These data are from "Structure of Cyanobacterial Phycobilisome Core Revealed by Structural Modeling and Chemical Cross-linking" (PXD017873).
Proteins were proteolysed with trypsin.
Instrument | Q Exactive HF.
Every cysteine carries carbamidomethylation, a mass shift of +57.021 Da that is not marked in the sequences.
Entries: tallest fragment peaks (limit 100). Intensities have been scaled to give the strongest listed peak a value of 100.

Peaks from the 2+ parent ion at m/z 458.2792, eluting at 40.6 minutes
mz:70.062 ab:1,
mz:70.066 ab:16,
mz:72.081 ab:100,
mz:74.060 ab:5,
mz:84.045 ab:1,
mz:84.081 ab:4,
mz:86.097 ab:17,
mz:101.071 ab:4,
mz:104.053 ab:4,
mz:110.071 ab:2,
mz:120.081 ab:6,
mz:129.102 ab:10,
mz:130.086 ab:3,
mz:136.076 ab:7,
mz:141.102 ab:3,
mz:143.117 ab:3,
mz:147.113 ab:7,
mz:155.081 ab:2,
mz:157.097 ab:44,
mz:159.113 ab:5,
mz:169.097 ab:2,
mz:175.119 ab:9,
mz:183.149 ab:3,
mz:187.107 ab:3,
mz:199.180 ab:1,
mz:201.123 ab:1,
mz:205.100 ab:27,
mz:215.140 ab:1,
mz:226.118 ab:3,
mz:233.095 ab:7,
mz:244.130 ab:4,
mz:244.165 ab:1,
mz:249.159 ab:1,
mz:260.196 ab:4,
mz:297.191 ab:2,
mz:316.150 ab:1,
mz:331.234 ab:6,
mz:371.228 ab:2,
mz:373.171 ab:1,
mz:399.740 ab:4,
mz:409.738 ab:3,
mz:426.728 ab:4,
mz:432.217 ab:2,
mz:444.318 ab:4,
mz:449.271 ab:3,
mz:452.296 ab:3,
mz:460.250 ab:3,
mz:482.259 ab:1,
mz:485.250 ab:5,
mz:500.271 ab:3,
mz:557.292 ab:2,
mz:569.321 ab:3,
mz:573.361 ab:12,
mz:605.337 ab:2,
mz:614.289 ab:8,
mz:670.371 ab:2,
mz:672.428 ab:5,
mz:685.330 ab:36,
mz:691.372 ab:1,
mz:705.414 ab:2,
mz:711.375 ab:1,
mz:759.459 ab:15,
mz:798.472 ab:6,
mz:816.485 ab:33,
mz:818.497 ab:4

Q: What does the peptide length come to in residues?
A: Length: 9 residues.

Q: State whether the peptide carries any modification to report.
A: None.

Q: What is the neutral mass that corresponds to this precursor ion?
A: 914.544 Da [(m/z − 1.00728) × 2].

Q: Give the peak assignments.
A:
m/z 147.113: y1
m/z 260.196: y2
m/z 331.234: y3
m/z 444.318: y4
m/z 573.361: y5
m/z 672.428: y6
m/z 759.459: y7
m/z 816.485: y8
m/z 157.097: b2
m/z 244.130: b3
m/z 130.086: y1-NH3
m/z 371.228: y7-H2O 2+
m/z 798.472: y8-H2O
m/z 399.740: y8-H2O 2+
m/z 226.118: b3-H2O
m/z 129.102: a2
m/z 449.271: p-H2O 2+
m/z 159.113: SV-CO internal
m/z 169.097: SV-H2O internal
m/z 187.107: SV internal
m/z 316.150: SVE internal
m/z 373.171: GSVE internal
m/z 72.081: imm(V)
m/z 84.045: imm(E-H2O)
m/z 84.081: imm(K-NH3)
m/z 86.097: imm(L/I)

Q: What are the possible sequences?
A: VGSVEIALK, probability 99%

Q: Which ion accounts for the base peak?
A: m/z 72.081 represents imm(V), namely the immonium ion of valine.

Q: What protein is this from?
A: Bifunctional purine biosynthesis protein PurH (purH, P74741), residues 436 to 444.

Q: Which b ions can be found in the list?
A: b2 and b3.

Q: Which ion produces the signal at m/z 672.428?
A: The identity of the m/z 672.428 peak is y6: the last 6 residues (VEIALK), charge 1+.